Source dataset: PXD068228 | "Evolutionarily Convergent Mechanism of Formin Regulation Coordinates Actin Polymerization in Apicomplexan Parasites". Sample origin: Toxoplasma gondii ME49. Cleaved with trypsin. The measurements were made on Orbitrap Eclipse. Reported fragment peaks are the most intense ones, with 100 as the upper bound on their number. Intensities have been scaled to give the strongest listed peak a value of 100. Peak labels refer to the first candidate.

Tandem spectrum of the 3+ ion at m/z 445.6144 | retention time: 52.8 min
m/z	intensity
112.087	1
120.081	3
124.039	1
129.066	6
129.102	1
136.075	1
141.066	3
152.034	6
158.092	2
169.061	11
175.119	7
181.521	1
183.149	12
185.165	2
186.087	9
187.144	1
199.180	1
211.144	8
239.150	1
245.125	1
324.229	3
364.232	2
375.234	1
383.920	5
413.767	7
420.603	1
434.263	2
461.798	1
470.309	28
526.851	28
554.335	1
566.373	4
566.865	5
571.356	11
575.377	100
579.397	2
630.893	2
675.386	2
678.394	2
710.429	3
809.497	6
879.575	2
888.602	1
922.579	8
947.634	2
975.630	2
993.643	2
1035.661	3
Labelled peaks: 175.119 y1; 375.234 y3; 571.356 y5; 364.232 y6²⁺; 413.767 y7²⁺; 470.309 y8²⁺; 526.851 y9²⁺; 575.377 y10²⁺; 383.920 y10³⁺; 186.087 b2; 245.125 y2-NH3; 554.335 y5-NH3; 710.429 y6-NH3; 809.497 y7-NH3; 922.579 y8-NH3; 461.798 y8-NH3²⁺; 1035.661 y9-NH3; 566.373 y10-H2O²⁺; 566.865 y10-NH3²⁺; 630.893 y11-NH3²⁺; 169.061 b2-NH3; 158.092 a2; 183.149 int(PL-CO); 211.144 int(PL); 324.229 int(PLL); 579.397 int(PLLVR); 112.087 imm R-NH3
Match: GQPLLVRPVLSR, confident
PTMs: none; Molecular formula: C60H107N19O15; Calculated monoisotopic mass: 1333.8194 Da; Intensity explained: 86%; Bonds covered: 8 of 11; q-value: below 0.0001; Protein's organism: Toxoplasma gondii; Observed mass: 1333.821 Da; Order not fixed by the main ion series: G1-Q2, P8-V9, L10-S11